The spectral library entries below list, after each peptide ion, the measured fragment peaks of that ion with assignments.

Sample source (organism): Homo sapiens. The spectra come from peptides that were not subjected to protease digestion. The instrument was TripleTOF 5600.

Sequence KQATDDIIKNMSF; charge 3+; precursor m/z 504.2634
120.0780 37 b2-18^2
120.0850 34
166.0850 20 y1
211.0930 27
562.2700 29
562.2790 34
626.3040 21 y5
637.2930 18
659.2830 28
659.3060 18 b6
668.3600 100
668.3680 41
668.3770 56
739.3840 23 y6
772.3910 21 b7
821.4550 24
885.4520 26
885.4630 19 b8
885.4790 25
1121.5500 29
1122.5660 45
1123.5690 61
1127.6169 18 b10
1235.6390 25
1235.6520 21
1235.6840 26
1236.6639 38
1258.6300 32 b11
1291.5890 35
1334.6980 42
1334.7220 26
1335.7590 26
1345.6520 26
1345.6970 33 b12
1375.6040 20
1376.6710 28
1404.6379 30
1404.7020 23
1459.7000 17
1510.0380 19
Assignment confidence: very strong

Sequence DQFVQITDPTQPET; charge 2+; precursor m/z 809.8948
199.1000 14
199.1410 10
227.0890 21
244.0950 33 b2
244.1380 14
327.1560 26
328.1500 10 y3-18
341.1880 10
346.1630 100 y3
375.2100 13 int QFV
391.1730 44 b3
423.2090 17
424.1770 10
439.2250 13
442.1970 14 int DPTQ
456.2480 10
458.2310 9 int QITD
461.2000 14
490.2310 24 b4
516.2060 9
553.2670 11 int PTQPE
573.2420 9
600.2750 10 b5-18
634.3220 10
655.3100 11 y6-17
672.3370 26 y6
686.3610 10
731.3920 19 b6
791.5720 15
798.3820 11
832.4450 12 b7
860.3370 11
947.4670 24 b8
992.4400 12
1013.4850 16
1077.4160 12
1098.4399 8
1160.5190 8
1273.6281 31 b11
2514.1809 10
Assignment confidence: very strong